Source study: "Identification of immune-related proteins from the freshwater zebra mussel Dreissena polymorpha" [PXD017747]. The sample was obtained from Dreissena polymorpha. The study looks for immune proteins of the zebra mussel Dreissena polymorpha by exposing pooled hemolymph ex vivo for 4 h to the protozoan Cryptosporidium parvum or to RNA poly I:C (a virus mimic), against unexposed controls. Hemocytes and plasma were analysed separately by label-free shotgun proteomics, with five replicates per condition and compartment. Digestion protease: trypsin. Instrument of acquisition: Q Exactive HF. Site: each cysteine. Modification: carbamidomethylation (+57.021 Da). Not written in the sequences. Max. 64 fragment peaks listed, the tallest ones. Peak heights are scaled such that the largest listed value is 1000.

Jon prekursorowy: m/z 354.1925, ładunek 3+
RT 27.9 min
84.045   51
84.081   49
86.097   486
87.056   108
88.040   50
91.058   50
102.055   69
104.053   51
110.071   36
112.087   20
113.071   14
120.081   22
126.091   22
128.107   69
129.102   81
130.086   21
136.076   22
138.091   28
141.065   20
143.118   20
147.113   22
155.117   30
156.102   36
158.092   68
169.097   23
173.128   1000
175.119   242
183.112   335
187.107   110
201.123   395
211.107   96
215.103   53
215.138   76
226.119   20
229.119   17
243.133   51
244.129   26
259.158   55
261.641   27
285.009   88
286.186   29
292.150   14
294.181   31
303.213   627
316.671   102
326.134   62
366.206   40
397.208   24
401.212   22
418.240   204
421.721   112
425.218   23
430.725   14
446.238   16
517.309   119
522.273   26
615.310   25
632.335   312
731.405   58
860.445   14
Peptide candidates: {"SLEVDVDKR": 0.99}
PTMs: none | Calculated monoisotopic mass: 1059.5560 Da | Precursor mass error: -0.3 ppm | Matched intensity: 83% | Cleavages seen: 7 of 8 | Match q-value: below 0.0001 | From protein: non-specific serine/threonine protein kinase (DPMN_004239, A0A9D4MPZ4) | Residues: 444-452 | Taxon: Dreissena polymorpha | Order taken from the database: S1-L2
Peak identities:
y(1) 175.119
y(2) 303.213
y(3) 418.240
y(4) 517.309
y(4)++ 259.158
y(5) 632.335
y(5)++ 316.671
y(6) 731.405
y(6)++ 366.206
y(7) 860.445
y(7)++ 430.725
b(2) 201.123
y(1)-NH3 158.092
y(2)-NH3 286.186
y(3)-NH3 401.212
y(5)-NH3 615.310
y(7)-H2O++ 421.721
b(2)-H2O 183.112
a(2) 173.128
internal VD-CO 187.107
internal EV-H2O 211.107
internal VD 215.103
internal LE-CO 215.138
internal EV 229.119
internal LE 243.133
internal DK 244.129
immonium E-H2O 84.045
immonium K-NH3 84.081
immonium L/I 86.097
immonium D 88.040
immonium E 102.055
immonium R-NH3 112.087